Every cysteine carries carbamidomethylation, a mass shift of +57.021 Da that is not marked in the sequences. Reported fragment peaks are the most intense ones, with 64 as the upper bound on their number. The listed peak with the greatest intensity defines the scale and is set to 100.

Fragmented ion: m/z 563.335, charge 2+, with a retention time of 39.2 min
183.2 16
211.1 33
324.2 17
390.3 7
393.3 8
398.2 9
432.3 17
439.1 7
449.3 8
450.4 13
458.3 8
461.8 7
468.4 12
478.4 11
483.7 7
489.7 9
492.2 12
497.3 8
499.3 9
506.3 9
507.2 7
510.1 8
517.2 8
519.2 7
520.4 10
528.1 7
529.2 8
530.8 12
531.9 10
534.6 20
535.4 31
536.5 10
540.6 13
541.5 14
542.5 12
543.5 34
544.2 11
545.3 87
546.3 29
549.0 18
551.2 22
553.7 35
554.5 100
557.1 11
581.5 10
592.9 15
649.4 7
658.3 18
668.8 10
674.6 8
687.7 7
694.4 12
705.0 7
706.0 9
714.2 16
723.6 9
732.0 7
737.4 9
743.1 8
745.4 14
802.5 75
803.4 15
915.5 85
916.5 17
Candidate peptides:
* PLIGSLIQER, 50%
* PLIGSLLQER, 50%
Measured neutral mass: 1124.655 Da
Fragment ions (best match):
| m/z | ion |
|---|---|
| 432.3 | y3 |
| 545.3 | y4 |
| 658.3 | y5 |
| 745.4 | y6 |
| 802.5 | y7 |
| 915.5 | y8 |
| 458.3 | y8^2 |
| 211.1 | b2 |
| 324.2 | b3 |
| 468.4 | b5 |
| 694.4 | b7 |
| 449.3 | y8-H2O^2 |
| 183.2 | a2 |
| 554.5 | precursor-H2O^2 |
| 546.3 | y4 isotope |
| 803.4 | y7 isotope |
| 916.5 | y8 isotope |

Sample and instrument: Sample conditions: run type: standard; material: synthetic tryptic peptide pool. Instrument = Orbitrap Fusion ETD; fragmentation = CID. Fragments were measured at unit resolution, so match them within 0.5 m/z. The peptides are synthetic standards.